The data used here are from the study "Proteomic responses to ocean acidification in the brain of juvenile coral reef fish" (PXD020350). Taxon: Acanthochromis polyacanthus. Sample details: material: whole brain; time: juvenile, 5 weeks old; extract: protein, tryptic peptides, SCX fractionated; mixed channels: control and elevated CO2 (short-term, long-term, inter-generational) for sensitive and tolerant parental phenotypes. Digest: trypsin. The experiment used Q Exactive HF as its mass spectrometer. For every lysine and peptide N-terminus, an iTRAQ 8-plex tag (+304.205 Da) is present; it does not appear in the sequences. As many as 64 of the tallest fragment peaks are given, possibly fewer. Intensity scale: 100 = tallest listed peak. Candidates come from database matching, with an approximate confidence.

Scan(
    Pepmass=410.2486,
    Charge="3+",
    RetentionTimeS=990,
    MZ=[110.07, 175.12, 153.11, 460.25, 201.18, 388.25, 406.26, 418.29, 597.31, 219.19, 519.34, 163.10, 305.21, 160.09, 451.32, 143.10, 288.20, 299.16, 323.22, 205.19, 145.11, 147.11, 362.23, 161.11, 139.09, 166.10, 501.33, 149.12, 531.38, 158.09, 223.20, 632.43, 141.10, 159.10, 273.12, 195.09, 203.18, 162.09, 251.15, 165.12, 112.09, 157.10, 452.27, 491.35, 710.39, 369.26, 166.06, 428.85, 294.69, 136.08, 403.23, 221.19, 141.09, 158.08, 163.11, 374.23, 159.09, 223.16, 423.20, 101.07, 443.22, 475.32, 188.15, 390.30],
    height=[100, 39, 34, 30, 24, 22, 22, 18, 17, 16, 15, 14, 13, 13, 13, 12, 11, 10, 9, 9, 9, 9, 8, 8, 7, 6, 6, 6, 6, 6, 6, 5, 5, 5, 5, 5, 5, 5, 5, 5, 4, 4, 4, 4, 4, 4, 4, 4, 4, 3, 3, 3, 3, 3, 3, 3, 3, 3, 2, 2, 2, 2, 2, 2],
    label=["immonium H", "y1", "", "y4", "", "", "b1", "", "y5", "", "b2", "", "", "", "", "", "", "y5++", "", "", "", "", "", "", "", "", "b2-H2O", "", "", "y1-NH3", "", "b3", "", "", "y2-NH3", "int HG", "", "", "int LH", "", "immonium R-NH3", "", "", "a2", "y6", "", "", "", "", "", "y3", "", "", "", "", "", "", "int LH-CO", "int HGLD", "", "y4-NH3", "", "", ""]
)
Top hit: TILHGLDR
Estimated probability: 0.99
Modified residues: only the fixed ones | Calculated monoisotopic mass: 1227.7242 Da | Matched intensity: 45% | Backbone bonds with an ion: 6 of 7